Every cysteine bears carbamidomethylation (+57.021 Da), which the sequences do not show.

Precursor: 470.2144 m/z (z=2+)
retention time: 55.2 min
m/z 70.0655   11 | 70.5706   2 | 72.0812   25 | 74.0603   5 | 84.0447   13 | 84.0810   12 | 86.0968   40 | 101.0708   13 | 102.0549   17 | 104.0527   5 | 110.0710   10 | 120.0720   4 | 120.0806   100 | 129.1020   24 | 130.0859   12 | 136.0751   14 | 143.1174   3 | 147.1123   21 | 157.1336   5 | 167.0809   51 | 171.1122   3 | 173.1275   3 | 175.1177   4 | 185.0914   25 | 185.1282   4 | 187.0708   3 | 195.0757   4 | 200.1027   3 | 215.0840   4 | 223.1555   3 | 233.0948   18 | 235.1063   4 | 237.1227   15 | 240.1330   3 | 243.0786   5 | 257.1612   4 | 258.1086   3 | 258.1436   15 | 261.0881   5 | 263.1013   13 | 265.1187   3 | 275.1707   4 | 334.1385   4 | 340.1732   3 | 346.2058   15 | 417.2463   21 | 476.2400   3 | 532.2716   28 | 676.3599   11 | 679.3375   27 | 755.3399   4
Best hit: EMFDAAQK
Chance of being right: 0.99
Theoretical neutral mass: 938.4168 Da; Cleavages seen: 6 of 7; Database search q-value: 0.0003; Source protein: Calreticulin-like protein (THAPSDRAFT_34810, B8C4G1); Protein positions: 364-371; Observed mass: 938.414 Da; Order not shown by the fragments: E1-M2
Fragment ions:
m/z 70.0655   11 ? | 70.5706   2 ? | 72.0812   25 ? | 74.0603   5 ? | 84.0447   13 immonium E-H2O | 84.0810   12 immonium K-NH3 | 86.0968   40 ? | 101.0708   13 immonium Q | 102.0549   17 a1 | 104.0527   5 immonium M | 110.0710   10 ? | 120.0720   4 ? | 120.0806   100 immonium F | 129.1020   24 y1-H2O | 130.0859   12 y1-NH3 | 136.0751   14 ? | 143.1174   3 ? | 147.1123   21 y1 | 157.1336   5 ? | 167.0809   51 ? | 171.1122   3 ? | 173.1275   3 ? | 175.1177   4 ? | 185.0914   25 ? | 185.1282   4 ? | 187.0708   3 DA internal | 195.0757   4 ? | 200.1027   3 AQ internal | 215.0840   4 ? | 223.1555   3 ? | 233.0948   18 a2 | 235.1063   4 FD-CO internal | 237.1227   15 ? | 240.1330   3 ? | 243.0786   5 b2-H2O | 257.1612   4 y2-H2O | 258.1086   3 DAA internal | 258.1436   15 y2-NH3 | 261.0881   5 b2 | 263.1013   13 FD internal | 265.1187   3 ? | 275.1707   4 y2 | 334.1385   4 FDA internal | 340.1732   3 y6²⁺ | 346.2058   15 y3 | 417.2463   21 y4 | 476.2400   3 ? | 532.2716   28 y5 | 676.3599   11 ? | 679.3375   27 y6 | 755.3399   4 ?

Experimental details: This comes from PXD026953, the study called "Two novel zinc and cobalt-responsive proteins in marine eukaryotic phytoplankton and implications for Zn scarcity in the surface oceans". Experimental condition: organism: Thalassiosira pseudonana; strain: CCMP1335; material: whole cells; treatment: zinc added (no cobalt); time: log phase; medium: EDTA-buffered trace metal seawater medium. Proteolysis was carried out with trypsin. Spectrometer: Q Exactive.